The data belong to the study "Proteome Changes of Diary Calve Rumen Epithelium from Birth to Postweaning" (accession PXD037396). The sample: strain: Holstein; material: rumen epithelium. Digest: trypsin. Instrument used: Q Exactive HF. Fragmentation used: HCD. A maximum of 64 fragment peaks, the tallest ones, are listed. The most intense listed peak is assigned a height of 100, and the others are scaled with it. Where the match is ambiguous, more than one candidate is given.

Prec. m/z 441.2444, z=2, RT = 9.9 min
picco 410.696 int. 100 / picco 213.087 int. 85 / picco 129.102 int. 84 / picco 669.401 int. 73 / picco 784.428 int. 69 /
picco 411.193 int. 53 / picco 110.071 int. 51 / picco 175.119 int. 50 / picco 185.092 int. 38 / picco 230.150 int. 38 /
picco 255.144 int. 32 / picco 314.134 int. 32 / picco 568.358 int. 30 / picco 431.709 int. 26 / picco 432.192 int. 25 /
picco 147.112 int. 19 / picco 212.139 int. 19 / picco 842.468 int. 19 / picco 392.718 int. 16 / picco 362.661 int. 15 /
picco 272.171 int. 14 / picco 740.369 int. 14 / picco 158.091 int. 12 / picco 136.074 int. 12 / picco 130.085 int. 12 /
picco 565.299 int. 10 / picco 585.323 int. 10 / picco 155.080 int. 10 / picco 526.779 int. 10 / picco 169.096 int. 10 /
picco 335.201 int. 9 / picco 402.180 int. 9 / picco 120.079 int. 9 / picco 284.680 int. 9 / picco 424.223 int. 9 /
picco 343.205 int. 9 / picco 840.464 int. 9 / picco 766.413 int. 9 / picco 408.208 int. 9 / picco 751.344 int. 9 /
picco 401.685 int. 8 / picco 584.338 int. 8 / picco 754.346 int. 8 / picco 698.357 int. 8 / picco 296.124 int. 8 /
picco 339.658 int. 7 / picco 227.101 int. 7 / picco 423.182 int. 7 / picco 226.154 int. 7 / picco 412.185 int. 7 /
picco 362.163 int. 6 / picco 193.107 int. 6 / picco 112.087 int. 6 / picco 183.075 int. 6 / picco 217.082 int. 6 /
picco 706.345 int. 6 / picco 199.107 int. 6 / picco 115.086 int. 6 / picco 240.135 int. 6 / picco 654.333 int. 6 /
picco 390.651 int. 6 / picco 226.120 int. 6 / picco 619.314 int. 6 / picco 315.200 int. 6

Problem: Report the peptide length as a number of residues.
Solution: 8 residues in total.

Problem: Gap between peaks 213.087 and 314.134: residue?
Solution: They sit 101.047 apart, and that matches threonine (T) (residue mass 101.048).

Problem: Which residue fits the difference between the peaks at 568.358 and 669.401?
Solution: The match is threonine (T): gap 101.043, residue mass 101.048.

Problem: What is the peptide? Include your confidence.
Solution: PDTKPAPR
Estimated confidence: secure, 99%
Runners-up: none close

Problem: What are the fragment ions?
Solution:
213.087: b2
669.401: y6
784.428: y7
175.119: y1
185.092: a2
230.150: int(TK)
255.144: y2-NH3
314.134: b3
568.358: y5
212.139: int(TK-H2O)
392.718: y7++
272.171: y2
158.091: y1-NH3
169.096: int(PA)
335.201: y6++
284.680: y5++
343.205: y3
766.413: y7-H2O
296.124: b3-H2O
226.154: int(KP)
112.087: imm(R-NH3)
217.082: int(DT)

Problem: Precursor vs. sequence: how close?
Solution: m/z (calc) = 441.2456; error = -2.7 ppm.